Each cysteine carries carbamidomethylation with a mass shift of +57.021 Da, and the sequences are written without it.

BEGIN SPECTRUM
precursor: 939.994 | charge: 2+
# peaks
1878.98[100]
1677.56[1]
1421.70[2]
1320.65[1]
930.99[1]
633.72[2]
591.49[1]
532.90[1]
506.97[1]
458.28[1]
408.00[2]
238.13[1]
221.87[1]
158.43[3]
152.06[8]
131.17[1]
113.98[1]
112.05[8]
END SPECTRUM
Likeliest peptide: KVVMTGPSKDNTPMFVK, 0.60 / something unlisted, 0.40
Ions assigned: y12 at 1320.65, y13 at 1421.70, b4 at 458.28, precursor-H2O++ at 930.99, precursor at 1878.98

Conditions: The sample analysed here came from Escherichia coli. Experimental condition: strain: chi1488 (minicell-producing); material: minicells (cell poles); extract: anti-GFP pull-down of MS2-GFP-bound RNA, on-bead tryptic digest. Digestion protease: trypsin. The instrument used was Q Exactive Plus. The software merged each recognised isotope cluster into one peak at charge 1.